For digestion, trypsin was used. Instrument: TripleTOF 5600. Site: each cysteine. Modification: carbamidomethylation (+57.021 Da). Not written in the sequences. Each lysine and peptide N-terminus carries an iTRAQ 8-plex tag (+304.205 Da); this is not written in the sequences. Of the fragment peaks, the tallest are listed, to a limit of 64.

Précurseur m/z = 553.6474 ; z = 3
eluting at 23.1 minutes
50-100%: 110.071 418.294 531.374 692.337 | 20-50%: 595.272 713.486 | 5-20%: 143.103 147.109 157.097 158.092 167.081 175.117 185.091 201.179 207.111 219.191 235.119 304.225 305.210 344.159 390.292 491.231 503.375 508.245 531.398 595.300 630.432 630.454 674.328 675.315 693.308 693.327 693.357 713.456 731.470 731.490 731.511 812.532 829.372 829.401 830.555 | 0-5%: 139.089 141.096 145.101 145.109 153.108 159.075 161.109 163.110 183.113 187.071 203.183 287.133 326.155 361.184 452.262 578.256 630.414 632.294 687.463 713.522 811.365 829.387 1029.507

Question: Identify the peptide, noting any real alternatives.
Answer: LIVTVHPSFGER (confidence 0.99)

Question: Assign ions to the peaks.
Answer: 110.071 -> imm H; 157.097 -> PS-CO internal; 158.092 -> y1-NH3; 159.075 -> GE-CO internal; 167.081 -> PS-H2O internal; 175.117 -> y1; 185.091 -> PS internal; 187.071 -> GE internal; 235.119 -> HP internal; 287.133 -> y2-NH3; 305.210 -> whole tag; 344.159 -> y3-NH3; 361.184 -> y3; 390.292 -> a1; 418.294 -> b1; 491.231 -> y4-NH3; 503.375 -> a2; 508.245 -> y4; 531.374 -> b2; 578.256 -> y5-NH3; 595.272 -> y5; 630.454 -> b3; 674.328 -> y6-H2O; 675.315 -> y6-NH3; 692.337 -> y6; 713.486 -> b4-H2O; 731.490 -> b4; 811.365 -> y7-H2O; 812.532 -> b5-H2O; 829.401 -> y7; 830.555 -> b5; 1029.507 -> y9